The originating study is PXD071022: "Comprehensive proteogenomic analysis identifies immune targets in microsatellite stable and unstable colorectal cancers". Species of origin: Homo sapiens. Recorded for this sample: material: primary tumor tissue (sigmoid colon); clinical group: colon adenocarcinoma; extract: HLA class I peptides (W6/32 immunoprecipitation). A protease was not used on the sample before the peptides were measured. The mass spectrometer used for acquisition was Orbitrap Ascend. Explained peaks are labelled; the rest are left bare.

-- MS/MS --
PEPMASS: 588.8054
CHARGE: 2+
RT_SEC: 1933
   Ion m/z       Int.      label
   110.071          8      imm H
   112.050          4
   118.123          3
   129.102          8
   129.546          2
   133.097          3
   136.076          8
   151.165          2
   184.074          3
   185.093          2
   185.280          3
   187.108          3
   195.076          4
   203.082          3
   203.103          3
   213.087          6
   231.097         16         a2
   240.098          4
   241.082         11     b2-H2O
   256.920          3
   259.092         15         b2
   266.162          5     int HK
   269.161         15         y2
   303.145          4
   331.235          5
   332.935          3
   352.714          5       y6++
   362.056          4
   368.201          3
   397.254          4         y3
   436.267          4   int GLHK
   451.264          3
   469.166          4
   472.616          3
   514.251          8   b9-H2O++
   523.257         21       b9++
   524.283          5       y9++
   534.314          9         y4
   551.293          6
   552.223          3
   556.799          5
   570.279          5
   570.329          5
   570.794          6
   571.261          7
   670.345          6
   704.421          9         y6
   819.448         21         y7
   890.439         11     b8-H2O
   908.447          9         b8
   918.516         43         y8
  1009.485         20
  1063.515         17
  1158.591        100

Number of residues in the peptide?
10 residues.

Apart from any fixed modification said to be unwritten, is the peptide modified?
No.

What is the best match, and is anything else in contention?
EEVDGLHKHL
Match probability: 99%
Also possible: nothing close

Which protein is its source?
Keratin, type I cytoskeletal 20 (KRT20, P35900), residues 210 to 219.

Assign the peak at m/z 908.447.
m/z 908.447 is labelled b8, which refers to the first 8 residues (EEVDGLHK), charge 1+.

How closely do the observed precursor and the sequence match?
We calculate m/z 588.8040, so the error is +2.3 ppm.

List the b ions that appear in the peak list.
b2, b8 and b9.